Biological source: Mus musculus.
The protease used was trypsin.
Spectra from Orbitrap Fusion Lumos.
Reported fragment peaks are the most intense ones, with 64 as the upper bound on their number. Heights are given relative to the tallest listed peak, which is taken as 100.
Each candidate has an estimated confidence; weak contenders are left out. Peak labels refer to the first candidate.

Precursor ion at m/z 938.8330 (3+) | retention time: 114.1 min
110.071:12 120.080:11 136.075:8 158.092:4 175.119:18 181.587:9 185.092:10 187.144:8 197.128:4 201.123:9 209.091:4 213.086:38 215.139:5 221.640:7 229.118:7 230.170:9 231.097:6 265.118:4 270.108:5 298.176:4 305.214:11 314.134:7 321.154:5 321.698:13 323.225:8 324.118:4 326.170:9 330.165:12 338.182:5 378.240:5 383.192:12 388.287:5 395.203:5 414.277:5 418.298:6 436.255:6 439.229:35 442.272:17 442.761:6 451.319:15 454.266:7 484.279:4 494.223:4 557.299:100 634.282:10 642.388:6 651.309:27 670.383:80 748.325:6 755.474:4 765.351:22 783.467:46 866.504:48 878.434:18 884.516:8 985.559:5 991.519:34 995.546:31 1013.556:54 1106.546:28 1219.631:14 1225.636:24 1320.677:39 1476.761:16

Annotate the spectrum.
175.119: y(1); 338.182: y(2); 439.229: y(3); 651.309: y(5); 765.351: y(6); 878.434: y(7); 991.519: y(8); 1106.546: y(9); 1219.631: y(10); 1320.677: y(11); 1476.761: y(13); 442.272: b(1); 221.640: b(1)(2+); 557.299: b(2); 670.383: b(3); 783.467: b(4); 884.516: b(5); 442.761: b(5)(2+); 1013.556: b(6); 1225.636: b(8); 158.092: y(1)-NH3; 321.154: y(2)-NH3; 634.282: y(5)-NH3; 748.325: y(6)-NH3; 866.504: b(5)-H2O; 995.546: b(6)-H2O; 414.277: a(1); 642.388: a(3); 755.474: a(4); 985.559: a(6); 185.092: internal PD-CO; 187.144: internal LT-CO; 197.128: internal LT-H2O; 201.123: internal VT; 213.086: internal PD; 215.139: internal LT; 229.118: internal DL; 231.097: internal TE; 265.118: internal TY; 314.134: internal PDT; 326.170: internal PDL; 330.165: internal TID; 383.192: internal PDLG; 110.071: immonium H; 136.075: immonium Y; 305.214: whole tag

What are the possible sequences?
(tmtpro)-HDLLTEPDLGVTIDLINPDTYR
Confidence: 99%

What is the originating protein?
RNA polymerase II-associated factor 1 homolog (Paf1, Q8K2T8), residues 72 to 93.

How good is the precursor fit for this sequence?
Theory gives m/z 938.8330; the error is then 0.0 ppm.

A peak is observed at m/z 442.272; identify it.
m/z 442.272 is identified as b(1), representing the first residue (H), charge 1+.